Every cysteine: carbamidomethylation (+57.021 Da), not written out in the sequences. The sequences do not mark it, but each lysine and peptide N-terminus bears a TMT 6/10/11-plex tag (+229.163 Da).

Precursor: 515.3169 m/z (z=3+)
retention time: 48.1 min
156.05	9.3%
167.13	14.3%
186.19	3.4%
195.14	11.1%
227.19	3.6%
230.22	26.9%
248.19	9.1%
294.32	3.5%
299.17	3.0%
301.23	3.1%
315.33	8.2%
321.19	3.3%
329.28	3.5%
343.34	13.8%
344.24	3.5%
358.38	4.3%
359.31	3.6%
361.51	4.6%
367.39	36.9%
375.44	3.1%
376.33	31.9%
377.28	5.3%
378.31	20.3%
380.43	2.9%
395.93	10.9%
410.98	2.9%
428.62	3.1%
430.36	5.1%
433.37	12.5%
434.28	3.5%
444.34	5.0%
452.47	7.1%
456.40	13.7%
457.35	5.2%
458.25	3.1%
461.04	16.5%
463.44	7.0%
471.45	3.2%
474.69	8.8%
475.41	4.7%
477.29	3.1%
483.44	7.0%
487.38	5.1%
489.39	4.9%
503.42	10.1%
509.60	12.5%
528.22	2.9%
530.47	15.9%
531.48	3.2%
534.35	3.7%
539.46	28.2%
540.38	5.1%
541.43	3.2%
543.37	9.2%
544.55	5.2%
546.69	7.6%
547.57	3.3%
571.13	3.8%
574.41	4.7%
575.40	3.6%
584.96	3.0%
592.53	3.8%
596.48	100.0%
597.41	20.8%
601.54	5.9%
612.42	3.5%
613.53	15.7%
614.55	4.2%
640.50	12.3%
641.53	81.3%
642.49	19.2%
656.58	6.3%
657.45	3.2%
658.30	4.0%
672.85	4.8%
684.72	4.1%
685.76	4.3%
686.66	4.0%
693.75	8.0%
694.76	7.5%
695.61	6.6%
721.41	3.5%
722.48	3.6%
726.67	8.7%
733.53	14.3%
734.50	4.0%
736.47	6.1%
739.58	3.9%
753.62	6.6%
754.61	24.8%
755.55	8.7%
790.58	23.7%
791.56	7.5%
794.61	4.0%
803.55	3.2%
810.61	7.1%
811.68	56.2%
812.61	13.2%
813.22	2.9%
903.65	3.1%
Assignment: ILGQIGHGYK
P(correct): 99%
Next best: none
Calculated mass: 1542.9288 Da
Share of listed intensity explained: 57%
Cleavages seen: 8 of 9
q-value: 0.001
Organism: Homo sapiens
Observed mass: 1542.929 Da
Cleavage: one end was not made by the enzyme
Labelled peaks:
mz,ion
596.48,y3
641.53,b4
811.68,b6
367.39,y4++
376.33,y1
539.46,y2
754.61,b5
790.58,y5
597.41,y3 13C
642.49,b4 13C
613.53,a4
733.53,y4
343.34,b1
456.40,b2
812.61,b6 13C
509.60,prec-H2O+++
395.93,y5++
503.42,b8++
755.55,b5 13C
315.33,a1
791.56,y5 13C
377.28,y1 13C
457.35,b2 13C
540.38,y2 13C
734.50,y4 13C
903.65,y6

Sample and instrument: Sampled organism(s): Homo sapiens. Enzymatic digestion was performed using trypsin. Note that the data were acquired on Orbitrap Fusion with HCD fragmentation. Fragments were measured at unit resolution, so match them within 0.5 m/z.